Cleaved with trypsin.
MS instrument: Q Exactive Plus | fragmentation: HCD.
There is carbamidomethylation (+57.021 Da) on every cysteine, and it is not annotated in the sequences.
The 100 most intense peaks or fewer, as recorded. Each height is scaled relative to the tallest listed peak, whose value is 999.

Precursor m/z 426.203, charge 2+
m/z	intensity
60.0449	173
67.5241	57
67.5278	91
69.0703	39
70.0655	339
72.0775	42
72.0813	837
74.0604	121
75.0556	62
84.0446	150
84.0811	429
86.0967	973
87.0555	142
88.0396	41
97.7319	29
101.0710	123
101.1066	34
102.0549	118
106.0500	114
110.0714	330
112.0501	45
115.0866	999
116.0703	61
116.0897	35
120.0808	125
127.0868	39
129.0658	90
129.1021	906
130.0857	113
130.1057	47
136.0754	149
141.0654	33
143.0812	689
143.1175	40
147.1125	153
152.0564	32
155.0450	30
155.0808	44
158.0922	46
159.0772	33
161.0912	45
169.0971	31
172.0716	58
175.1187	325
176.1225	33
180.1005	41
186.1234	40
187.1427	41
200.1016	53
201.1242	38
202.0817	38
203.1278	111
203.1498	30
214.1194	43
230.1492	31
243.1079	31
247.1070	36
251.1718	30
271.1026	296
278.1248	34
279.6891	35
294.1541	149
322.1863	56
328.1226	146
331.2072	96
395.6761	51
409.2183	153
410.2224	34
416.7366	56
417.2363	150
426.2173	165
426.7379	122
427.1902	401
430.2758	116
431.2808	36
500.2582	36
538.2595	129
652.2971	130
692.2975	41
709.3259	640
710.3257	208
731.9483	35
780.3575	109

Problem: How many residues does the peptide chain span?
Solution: Residue count: 8.

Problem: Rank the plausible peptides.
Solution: AAGNESFR (prob. 99%)

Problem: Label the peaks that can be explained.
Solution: 60.0449 = S immonium, 84.0446 = E-H2O immonium, 87.0555 = N immonium, 102.0549 = E immonium, 115.0866 = a2, 116.0897 = a2 isotope, 120.0808 = F immonium, 143.0812 = b2, 158.0922 = y1-NH3, 175.1187 = y1, 176.1225 = y1 isotope, 200.1016 = b3, 243.1079 = int. AGN, 322.1863 = y2, 409.2183 = y3, 410.2224 = y3 isotope, 538.2595 = y4, 652.2971 = y5, 692.2975 = y6-NH3, 709.3259 = y6, 710.3257 = y6 isotope, 780.3575 = y7

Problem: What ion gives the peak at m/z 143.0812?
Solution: m/z 143.0812 is due to b2, that is, the first 2 residues (AA), charge 1+.

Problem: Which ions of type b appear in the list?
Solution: b2 and b3.